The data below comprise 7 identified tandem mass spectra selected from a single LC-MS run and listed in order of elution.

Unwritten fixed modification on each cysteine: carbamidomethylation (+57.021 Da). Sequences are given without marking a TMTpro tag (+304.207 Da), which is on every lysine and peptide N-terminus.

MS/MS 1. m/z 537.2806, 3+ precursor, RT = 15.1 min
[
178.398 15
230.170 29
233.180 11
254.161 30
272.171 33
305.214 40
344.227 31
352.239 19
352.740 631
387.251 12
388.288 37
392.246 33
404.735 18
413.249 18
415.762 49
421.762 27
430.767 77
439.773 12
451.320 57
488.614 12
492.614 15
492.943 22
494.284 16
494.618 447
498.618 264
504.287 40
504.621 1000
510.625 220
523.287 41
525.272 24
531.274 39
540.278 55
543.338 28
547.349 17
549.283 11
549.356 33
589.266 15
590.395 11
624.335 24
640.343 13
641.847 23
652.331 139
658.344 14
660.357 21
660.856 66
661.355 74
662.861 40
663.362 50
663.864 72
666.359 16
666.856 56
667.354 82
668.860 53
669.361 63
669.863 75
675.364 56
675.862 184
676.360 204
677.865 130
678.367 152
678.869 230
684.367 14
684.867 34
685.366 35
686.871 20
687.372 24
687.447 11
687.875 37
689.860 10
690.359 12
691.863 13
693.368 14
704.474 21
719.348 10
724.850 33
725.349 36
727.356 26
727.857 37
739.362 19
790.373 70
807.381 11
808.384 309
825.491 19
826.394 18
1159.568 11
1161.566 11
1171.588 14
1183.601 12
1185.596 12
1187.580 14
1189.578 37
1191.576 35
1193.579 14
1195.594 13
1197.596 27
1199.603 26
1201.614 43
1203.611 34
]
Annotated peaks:
- 451.320: y1 +K
- 704.474: y3 +PR
- 352.740: y3++
- 392.246: b1 +S
- 523.287: b2 +M
- 652.331: b3 +E
- 739.362: b4 +S
- 590.395: y2-NH3
- 687.447: y3-NH3
- 344.227: y3-NH3++
- 387.251: y4-H3PO4++
- 430.767: y5-H3PO4++
- 808.384: b5-H3PO4
- 624.335: a3
- 504.621: prec-H3PO4+++
- 531.274: prec-H2O+++
- 305.214: whole tag
Best match: SMESS(ph)PRK, probability 99%
Backbone bonds with an ion: 6 of 7 | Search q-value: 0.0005 | Stretches of unproven order: P6-R7

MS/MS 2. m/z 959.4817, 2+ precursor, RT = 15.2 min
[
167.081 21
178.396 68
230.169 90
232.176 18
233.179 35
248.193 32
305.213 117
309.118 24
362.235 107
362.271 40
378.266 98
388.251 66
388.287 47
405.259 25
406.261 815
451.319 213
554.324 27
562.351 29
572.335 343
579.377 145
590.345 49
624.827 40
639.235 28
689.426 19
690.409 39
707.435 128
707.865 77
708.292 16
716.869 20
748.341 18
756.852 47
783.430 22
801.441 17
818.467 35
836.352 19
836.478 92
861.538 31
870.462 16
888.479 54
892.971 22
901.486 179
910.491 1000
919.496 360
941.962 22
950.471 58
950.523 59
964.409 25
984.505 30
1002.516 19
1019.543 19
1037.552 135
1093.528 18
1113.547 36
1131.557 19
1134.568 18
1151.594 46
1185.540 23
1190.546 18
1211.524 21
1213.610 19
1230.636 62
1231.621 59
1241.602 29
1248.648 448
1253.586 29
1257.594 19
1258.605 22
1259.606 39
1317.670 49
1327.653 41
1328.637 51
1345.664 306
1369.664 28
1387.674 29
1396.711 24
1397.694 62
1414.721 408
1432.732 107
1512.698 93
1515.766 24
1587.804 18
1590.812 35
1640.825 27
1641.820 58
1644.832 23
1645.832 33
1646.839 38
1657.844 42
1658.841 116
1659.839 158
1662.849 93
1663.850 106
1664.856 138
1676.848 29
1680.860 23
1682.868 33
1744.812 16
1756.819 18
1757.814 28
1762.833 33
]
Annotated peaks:
- 451.319: y1 +K
- 579.377: y2 +Q
- 707.435: y3 +Q
- 836.478: y4 +E
- 950.523: y5 +N
- 1037.552: y6 +S
- 1151.594: y7 +N
- 1248.648: y8 +P
- 624.827: y8++
- 1512.698: y10 +PS(ph)
- 756.852: y10++
- 406.261: b1 +T
- 1211.524: b8
- 562.351: y2-NH3
- 689.426: y3-H2O
- 690.409: y3-NH3
- 818.467: y4-H2O
- 1019.543: y6-H2O
- 1134.568: y7-NH3
- 1230.636: y8-H2O
- 1231.621: y8-NH3
- 1317.670: y9-H3PO4
- 1414.721: y10-H3PO4
- 707.865: y10-H3PO4++
- 748.341: y10-NH3++
- 572.335: b3-H3PO4
- 783.430: b5-H3PO4
- 870.462: b6-H3PO4
- 984.505: b7-H3PO4
- 1113.547: b8-H3PO4
- 1241.602: b9-H3PO4
- 1369.664: b10-H3PO4
- 378.266: a1
- 910.491: prec-H3PO4++
- 950.471: prec-H2O++
- 305.213: whole tag
Best match: TPS(ph)PNSNEQQK, probability 99%
Backbone bonds with an ion: 9 of 10 | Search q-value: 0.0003 | Stretches of unproven order: P2-S3

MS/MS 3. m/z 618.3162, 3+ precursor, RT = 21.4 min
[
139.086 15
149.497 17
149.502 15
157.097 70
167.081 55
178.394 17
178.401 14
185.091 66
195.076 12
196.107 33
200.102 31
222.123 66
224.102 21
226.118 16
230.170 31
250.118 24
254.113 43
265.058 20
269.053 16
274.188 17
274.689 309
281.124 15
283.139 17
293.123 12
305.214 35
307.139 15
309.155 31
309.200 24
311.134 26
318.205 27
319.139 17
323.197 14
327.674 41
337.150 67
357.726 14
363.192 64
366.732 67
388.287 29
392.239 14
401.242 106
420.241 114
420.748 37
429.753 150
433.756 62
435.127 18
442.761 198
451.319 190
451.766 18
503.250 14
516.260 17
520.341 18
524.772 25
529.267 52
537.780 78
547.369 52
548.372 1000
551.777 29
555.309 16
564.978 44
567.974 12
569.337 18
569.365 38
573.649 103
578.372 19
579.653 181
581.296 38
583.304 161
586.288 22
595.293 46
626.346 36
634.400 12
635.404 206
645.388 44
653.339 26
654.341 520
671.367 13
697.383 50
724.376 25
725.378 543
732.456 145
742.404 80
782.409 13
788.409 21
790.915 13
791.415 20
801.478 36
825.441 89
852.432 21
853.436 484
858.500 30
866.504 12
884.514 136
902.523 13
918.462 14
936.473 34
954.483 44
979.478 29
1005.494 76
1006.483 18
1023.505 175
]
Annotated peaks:
- 451.319: y1 +K
- 548.372: y2 +P
- 274.689: y2++
- 635.404: y3 +S
- 318.205: y3++
- 732.456: y4 +P
- 366.732: y4++
- 420.241: b1 +D
- 583.304: b2 +Y
- 654.341: b3 +A
- 725.378: b4 +A
- 853.436: b5 +Q
- 954.483: b6 +T
- 309.200: y3-H2O++
- 357.726: y4-H2O++
- 801.478: y5-H3PO4
- 401.242: y5-H3PO4++
- 902.523: y6-H3PO4
- 451.766: y6-H3PO4++
- 936.473: b6-H2O
- 1023.505: b7-H3PO4
- 555.309: a2
- 626.346: a3
- 697.383: a4
- 825.441: a5
- 157.097: internal PS-CO
- 167.081: internal PS-H2O
- 185.091: internal PS
- 200.102: internal AQ
- 265.058: internal S(ph)P
- 269.053: internal TS(ph)
- 305.214: whole tag
Best match: DYAAQTS(ph)PSPK, probability 99%
Backbone bonds with an ion: 10 of 10 | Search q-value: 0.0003 | Stretches of unproven order: none

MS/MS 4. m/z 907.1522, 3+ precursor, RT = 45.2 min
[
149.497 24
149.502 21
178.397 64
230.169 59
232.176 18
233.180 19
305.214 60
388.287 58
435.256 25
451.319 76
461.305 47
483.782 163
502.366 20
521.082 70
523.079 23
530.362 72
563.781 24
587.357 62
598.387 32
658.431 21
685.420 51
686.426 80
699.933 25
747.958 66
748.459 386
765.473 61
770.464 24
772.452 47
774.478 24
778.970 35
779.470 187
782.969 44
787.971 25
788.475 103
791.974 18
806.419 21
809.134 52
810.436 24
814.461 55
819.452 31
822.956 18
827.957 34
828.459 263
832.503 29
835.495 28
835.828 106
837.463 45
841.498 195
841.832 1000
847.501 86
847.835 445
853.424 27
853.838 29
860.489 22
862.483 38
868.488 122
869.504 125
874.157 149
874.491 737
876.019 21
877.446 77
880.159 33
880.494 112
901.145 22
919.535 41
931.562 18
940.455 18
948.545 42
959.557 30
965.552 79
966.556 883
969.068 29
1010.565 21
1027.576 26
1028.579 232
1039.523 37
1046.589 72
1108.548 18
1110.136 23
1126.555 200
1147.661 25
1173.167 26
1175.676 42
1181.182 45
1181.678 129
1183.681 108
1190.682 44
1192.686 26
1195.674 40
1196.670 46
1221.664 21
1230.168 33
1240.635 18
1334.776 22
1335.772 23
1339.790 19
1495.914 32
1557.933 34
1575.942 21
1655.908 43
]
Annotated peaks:
- 451.319: y1 +K
- 598.387: y2 +F
- 685.420: y3 +S
- 772.452: y4 +S
- 869.504: y5 +P
- 435.256: y5++
- 966.556: y6 +P
- 483.782: y6++
- 699.933: y7++ +K
- 1495.914: y8 +P
- 748.459: y8++
- 877.446: b10++
- 948.545: y6-H2O
- 782.969: y9-H3PO4++
- 822.956: y9-H2O++
- 832.503: y10-H3PO4++
- 876.019: y11-H3PO4++
- 919.535: y12-H3PO4++
- 969.068: y13-H3PO4++
- 587.357: b3-H3PO4
- 686.426: b4-H3PO4
- 853.424: b5-H2O
- 860.489: b6-H3PO4
- 940.455: b6-H2O
- 959.557: b7-H3PO4
- 1039.523: b7-H2O
- 1126.555: b8-H3PO4
- 563.781: b8-H3PO4++
- 1655.908: b10-H3PO4
- 828.459: b10-H3PO4++
- 874.491: prec-H3PO4+++
- 901.145: prec-H2O+++
- 502.366: internal PK-CO
- 530.362: internal PK
- 305.214: whole tag
Best match: RGS(ph)VSSVS(ph)PKPPSSFK, probability 99%
Backbone bonds with an ion: 8 of 15 | Stretches of unproven order: R1-S8

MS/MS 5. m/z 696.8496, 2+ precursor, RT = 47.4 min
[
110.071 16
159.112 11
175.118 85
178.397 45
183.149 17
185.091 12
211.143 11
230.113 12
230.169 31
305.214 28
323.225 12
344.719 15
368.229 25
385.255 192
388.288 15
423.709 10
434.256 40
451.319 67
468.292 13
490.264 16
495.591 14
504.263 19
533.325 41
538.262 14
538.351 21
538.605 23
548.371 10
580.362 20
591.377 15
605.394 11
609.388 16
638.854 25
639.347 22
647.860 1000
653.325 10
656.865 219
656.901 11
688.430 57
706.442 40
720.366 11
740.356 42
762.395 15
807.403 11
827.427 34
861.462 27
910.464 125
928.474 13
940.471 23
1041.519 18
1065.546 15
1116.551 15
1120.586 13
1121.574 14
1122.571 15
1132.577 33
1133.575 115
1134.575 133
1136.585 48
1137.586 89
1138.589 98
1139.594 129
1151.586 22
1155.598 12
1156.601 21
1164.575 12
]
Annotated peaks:
- 175.118: y1 +R
- 385.255: y3 +PL
- 434.256: b1 +E
- 533.325: b2 +V
- 827.427: b4 +YM
- 368.229: y3-NH3
- 468.292: y4-H3PO4
- 762.395: y6-H3PO4
- 861.462: y7-H3PO4
- 910.464: b5-H3PO4
- 647.860: prec-H3PO4++
- 183.149: internal PL-CO
- 211.143: internal PL
- 305.214: whole tag
Best match: EVYMT(ph)PLR, probability 98%
Backbone bonds with an ion: 5 of 7 | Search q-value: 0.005 | Stretches of unproven order: Y3-M4, P6-L7

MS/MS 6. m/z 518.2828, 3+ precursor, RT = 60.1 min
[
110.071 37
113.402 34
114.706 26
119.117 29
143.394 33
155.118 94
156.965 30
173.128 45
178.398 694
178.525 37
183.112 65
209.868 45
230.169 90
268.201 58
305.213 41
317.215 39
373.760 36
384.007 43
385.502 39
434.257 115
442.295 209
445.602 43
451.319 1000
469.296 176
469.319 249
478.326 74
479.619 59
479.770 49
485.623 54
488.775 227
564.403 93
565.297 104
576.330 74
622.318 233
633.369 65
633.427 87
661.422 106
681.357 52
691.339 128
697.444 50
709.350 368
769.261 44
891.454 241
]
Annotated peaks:
- 451.319: y1 +K
- 564.403: y2 +I
- 434.257: b1 +E
- 565.297: b2 +M
- 622.318: b3 +G
- 709.350: b4 +S
- 633.427: y3-H3PO4
- 317.215: y3-H3PO4++
- 373.760: y4-H3PO4++
- 691.339: b4-H2O
- 891.454: b6-H3PO4
- 681.357: a4
- 485.623: prec-H3PO4+++
- 305.213: whole tag
Best match: EMGSLS(ph)IK, probability 99%
Backbone bonds with an ion: 6 of 7 | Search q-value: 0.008 | Stretches of unproven order: L5-S6

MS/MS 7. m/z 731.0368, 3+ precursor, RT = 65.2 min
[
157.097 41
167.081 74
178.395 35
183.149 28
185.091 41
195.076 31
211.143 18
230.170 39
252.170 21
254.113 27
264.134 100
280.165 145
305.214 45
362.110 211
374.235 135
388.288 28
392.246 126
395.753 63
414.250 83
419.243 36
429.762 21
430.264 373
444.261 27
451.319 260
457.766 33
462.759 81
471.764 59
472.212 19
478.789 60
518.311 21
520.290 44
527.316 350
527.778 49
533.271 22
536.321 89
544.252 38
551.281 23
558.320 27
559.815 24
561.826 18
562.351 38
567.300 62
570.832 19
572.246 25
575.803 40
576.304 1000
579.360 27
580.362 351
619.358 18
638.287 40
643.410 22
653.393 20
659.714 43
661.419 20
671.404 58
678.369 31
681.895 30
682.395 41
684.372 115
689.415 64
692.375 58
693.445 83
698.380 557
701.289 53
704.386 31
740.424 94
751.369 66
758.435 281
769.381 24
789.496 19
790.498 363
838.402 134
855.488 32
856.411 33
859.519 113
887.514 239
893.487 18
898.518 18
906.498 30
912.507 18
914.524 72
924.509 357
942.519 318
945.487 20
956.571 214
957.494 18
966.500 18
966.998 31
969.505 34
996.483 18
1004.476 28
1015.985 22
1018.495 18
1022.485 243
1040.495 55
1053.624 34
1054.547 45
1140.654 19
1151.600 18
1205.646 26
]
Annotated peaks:
- 451.319: y1 +K
- 580.362: y2 +E
- 693.445: y3 +L
- 790.498: y4 +P
- 395.753: y4++
- 957.494: y5 +S(ph)
- 1054.547: y6 +P
- 527.778: y6++
- 1151.600: y7 +P
- 576.304: y7++
- 472.212: b1 +S(ph)
- 769.381: b4 +PSL
- 856.411: b5 +S
- 1040.495: b7 +PS
- 562.351: y2-H2O
- 859.519: y5-H3PO4
- 430.264: y5-H3PO4++
- 956.571: y6-H3PO4
- 478.789: y6-H3PO4++
- 1053.624: y7-H3PO4
- 527.316: y7-H3PO4++
- 567.300: y7-H2O++
- 1140.654: y8-H3PO4
- 570.832: y8-H3PO4++
- 619.358: y9-H3PO4++
- 558.320: b3-H3PO4
- 638.287: b3-H2O
- 671.404: b4-H3PO4
- 751.369: b4-H2O
- 758.435: b5-H3PO4
- 838.402: b5-H2O
- 855.488: b6-H3PO4
- 942.519: b7-H3PO4
- 1022.485: b7-H2O
- 698.380: prec-H3PO4+++
- 157.097: internal PS-CO
- 167.081: internal PS-H2O
- 183.149: internal PL-CO
- 185.091: internal PS
- 211.143: internal PL
- 362.110: internal PPS(ph)
- 572.246: internal PPS(ph)PL
- 701.289: internal PPS(ph)PLE
- 305.214: whole tag
Best match: S(ph)PSLSPSPPS(ph)PLEK, probability 95%
Backbone bonds with an ion: 10 of 13 | Stretches of unproven order: P2-L4, P6-S7

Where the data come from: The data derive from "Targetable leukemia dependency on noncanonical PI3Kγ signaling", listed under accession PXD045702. Species of origin: Homo sapiens. The study examines the dependency of acute leukemia cells on noncanonical PI3Kγ signaling, including PAK1 as a substrate, and the effects of the PI3Kγ inhibitor eganelisib. These runs are two injections of one TMTpro-18plex multiplexed phosphopeptide-enriched sample, so the conditions are mixed within each run. Urea lysis, reduction/alkylation, LysC/trypsin digestion, TMTpro-18plex labelling, Fe-NTA phosphopeptide enrichment (mini-phos), StageTip desalting; nanoLC on Accucore C18 column, Orbitrap Fusion Lumos with FAIMSpro, high-resolution MS2. The sample: extract: phosphopeptide enrichment (Fe-NTA). Protease used: trypsin. Fragmentation: HCD; instrument: Orbitrap Fusion Lumos.